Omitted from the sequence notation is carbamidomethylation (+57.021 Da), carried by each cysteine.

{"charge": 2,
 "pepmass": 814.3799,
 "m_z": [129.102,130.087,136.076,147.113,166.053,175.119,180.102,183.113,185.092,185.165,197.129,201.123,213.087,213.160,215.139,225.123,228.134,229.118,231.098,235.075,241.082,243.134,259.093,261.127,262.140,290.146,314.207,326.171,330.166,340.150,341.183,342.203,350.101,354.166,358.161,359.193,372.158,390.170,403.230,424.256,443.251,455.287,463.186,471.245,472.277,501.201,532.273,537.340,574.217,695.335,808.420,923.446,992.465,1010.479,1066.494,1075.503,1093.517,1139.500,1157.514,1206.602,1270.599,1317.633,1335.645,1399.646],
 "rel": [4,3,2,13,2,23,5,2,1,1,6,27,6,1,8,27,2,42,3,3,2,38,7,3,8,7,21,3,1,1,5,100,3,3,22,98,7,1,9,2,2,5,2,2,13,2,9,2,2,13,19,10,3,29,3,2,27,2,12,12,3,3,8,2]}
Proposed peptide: VEEIM[+15.9949]SDLYEIDR
Match confidence: 99%
Alternative assignments: none found
Modifications: oxidation on M5
Elemental formula: C69H110N16O27S
Theoretical neutral mass: 1626.7447 Da
Intensity explained: 42%
Cleavages seen: 11 of 12
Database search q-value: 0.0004
Residues whose order the peaks leave open: V1-E2
Identified fragments:
mz,ion
136.076,immonium Y
175.119,y1
201.123,a2
229.118,b2
290.146,y2
330.166,a3
340.150,b3-H2O
350.101,M[+15.9949]SD internal
358.161,b3
372.158,EIM[+15.9949]-H2O internal
390.170,EIM[+15.9949] internal
403.230,y3
443.251,a4
463.186,IM[+15.9949]SD internal
471.245,b4
532.273,y4
695.335,y5
808.420,y6
923.446,y7
992.465,y8-H2O
1010.479,y8
1093.517,y9-CH4SO
1139.500,y9-H2O
1157.514,y9
1206.602,y10-CH4SO
1270.599,y10
1335.645,y11-CH4SO
1399.646,y11

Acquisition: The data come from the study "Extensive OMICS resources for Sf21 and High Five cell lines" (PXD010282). Organisms in this study: Spodoptera frugiperda and Trichoplusia ni. The sample: strain: Sf21; material: cells; extract: tryptic peptides, high pH reversed-phase prefractionated; method: MaxQuant Andromeda peak list, HCD FTMS. Proteins were proteolysed with trypsin. Note that fragments of known charge are reported as if singly charged.